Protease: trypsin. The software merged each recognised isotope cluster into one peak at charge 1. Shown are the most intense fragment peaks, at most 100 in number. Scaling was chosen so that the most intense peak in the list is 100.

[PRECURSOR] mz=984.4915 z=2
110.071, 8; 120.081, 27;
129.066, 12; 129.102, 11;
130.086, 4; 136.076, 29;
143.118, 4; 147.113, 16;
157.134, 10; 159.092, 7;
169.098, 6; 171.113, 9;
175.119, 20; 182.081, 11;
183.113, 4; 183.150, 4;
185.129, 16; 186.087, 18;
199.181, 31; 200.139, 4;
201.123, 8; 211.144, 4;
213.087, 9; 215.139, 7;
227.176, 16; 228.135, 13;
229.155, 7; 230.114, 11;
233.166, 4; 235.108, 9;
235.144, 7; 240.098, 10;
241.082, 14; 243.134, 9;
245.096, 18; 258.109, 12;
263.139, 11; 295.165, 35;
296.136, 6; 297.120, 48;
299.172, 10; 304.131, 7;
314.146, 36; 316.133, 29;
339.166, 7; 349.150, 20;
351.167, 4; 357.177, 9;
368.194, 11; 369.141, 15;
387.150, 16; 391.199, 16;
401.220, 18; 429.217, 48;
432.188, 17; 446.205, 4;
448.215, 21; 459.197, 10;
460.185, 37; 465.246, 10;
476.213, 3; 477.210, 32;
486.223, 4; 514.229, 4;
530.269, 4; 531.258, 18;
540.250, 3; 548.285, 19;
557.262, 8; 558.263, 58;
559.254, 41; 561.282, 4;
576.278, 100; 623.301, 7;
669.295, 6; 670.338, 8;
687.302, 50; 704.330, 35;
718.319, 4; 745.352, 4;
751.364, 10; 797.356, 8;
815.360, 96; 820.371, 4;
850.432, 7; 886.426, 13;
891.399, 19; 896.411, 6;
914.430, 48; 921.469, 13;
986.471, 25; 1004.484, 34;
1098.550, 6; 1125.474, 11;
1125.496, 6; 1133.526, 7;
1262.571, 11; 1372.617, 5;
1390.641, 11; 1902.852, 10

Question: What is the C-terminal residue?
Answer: Tyrosine [Y].

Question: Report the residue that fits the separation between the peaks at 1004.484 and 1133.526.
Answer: Between the peaks lies a gap of 129.042, matching glutamate (E), for which the residue mass is 129.043.

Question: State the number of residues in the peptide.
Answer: Residue count: 17.

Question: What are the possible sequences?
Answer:
  QGQYVPM(ox)AIEEQVAIIY (almost certain, 98%)

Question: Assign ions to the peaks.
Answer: imm. Y 136.076, y1 182.081, b2 186.087, y2 295.165, b3-H2O 296.136, b3-NH3 297.120, internal-QVA 299.172, b3 314.146, internal-PM(ox)A 316.133, internal-EQV-H2O 339.166, internal-GQY 349.150, internal-EQV 357.177, internal-EEQ-H2O 369.141, internal-EEQ 387.150, internal-QYV 391.199, internal-PM(ox)AI 429.217, b4-H2O 459.197, b4-NH3 460.185, b4 477.210, internal-EEQV 486.223, a5 548.285, b5-H2O 558.263, b5-NH3 559.254, b5 576.278, internal-PM(ox)AIEE 687.302, b7 820.371, b8 891.399, b9-H2O 986.471, b9 1004.484, b10 1133.526, b11 1262.571, b12-H2O 1372.617, b12 1390.641

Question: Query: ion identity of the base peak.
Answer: m/z 576.278 is identified as b5, representing the first 5 residues (QGQYV), charge 1+.

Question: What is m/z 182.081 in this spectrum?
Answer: m/z 182.081 is due to y1, that is, the last residue (Y), charge 1+.

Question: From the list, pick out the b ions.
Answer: b2, b3, b4, b5, b7, b8, b9, b10, b11 and b12.